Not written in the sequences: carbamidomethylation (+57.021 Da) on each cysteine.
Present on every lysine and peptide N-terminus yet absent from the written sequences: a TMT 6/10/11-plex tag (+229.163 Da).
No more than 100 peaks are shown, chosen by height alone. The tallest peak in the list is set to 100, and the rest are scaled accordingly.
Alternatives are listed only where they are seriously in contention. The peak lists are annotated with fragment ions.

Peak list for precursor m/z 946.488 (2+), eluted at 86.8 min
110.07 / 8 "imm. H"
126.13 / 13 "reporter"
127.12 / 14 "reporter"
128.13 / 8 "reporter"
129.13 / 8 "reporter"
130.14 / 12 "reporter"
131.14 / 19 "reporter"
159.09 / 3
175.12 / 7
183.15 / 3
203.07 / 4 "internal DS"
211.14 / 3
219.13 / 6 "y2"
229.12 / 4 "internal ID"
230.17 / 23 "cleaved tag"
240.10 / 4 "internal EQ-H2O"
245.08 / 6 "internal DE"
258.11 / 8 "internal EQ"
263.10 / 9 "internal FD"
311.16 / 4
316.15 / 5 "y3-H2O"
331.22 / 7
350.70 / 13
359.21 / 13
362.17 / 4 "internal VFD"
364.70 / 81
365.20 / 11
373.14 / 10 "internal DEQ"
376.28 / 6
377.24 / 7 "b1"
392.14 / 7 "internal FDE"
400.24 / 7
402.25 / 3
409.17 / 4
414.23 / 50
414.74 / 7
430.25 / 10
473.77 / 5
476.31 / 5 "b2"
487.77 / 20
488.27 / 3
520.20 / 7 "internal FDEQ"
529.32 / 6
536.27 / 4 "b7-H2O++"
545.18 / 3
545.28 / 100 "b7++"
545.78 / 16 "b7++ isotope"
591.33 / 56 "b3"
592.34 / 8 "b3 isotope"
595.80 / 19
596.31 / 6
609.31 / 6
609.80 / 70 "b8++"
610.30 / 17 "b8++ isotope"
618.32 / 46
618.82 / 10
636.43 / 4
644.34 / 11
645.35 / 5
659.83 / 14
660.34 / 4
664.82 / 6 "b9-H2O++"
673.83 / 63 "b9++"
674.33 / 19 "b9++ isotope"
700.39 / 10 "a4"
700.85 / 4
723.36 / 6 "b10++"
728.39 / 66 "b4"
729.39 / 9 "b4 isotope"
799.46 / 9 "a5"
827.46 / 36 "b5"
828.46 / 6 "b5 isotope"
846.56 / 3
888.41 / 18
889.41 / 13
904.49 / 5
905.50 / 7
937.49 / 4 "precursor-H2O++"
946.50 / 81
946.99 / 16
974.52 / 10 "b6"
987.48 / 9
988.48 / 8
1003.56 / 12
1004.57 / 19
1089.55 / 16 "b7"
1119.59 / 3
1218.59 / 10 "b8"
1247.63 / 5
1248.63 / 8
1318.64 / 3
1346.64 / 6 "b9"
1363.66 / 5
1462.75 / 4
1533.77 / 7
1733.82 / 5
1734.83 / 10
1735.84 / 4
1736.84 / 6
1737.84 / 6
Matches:
* FVDHVFDEQVIDSL (99%)
Formula: C84[13C]4H131N18[15N]O27
Bond coverage: 11 of 13
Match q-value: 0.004
Precursor neutral mass: 1890.961 Da
Peptide ends: one end was not made by the enzyme

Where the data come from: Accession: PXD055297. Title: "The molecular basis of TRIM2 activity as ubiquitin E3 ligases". The study's record names Homo sapiens and Mus musculus. Sample conditions: method: TMT isobaric labelling, high pH reversed-phase fractionation, nanoLC-MS/MS DDA; fraction: fraction 10. Peptides were produced with trypsin as the protease. The spectra were recorded with HCD fragmentation.